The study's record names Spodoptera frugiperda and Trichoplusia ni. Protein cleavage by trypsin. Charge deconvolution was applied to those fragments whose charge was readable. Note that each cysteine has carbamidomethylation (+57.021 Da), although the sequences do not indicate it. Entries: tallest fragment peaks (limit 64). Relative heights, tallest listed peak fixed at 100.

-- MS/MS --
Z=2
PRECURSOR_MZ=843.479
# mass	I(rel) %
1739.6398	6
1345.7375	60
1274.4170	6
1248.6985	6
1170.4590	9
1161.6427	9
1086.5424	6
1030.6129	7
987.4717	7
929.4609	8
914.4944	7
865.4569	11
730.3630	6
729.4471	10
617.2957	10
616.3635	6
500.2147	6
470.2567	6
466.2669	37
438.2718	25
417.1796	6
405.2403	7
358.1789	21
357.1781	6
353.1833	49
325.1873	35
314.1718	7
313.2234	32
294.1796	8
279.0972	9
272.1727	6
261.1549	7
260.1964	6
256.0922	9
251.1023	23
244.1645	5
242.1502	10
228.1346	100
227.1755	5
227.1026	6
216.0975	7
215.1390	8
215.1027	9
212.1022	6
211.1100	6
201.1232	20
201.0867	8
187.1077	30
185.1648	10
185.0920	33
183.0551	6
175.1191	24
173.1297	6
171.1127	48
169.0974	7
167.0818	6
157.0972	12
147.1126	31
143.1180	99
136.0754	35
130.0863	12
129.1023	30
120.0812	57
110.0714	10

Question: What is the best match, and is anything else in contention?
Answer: GIGIPSMTTVLQEVIK
Conf.: 99%

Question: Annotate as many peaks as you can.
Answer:
129.1023  y1-H2O
130.0863  y1-NH3
143.1180  a2
147.1126  y1
171.1127  b2
228.1346  b3
260.1964  y2
357.1781  internal QEV
417.1796  internal PSMT
438.2718  b5
470.2567  internal VLQE
616.3635  y5
617.2957  internal PSMTTV
729.4471  y6
1030.6129  y9
1161.6427  y10
1248.6985  y11
1345.7375  y12

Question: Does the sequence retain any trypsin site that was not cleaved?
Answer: No site was missed.

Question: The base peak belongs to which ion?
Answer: m/z 228.1346 is labelled b3, which refers to the first 3 residues (GIG), charge 1+.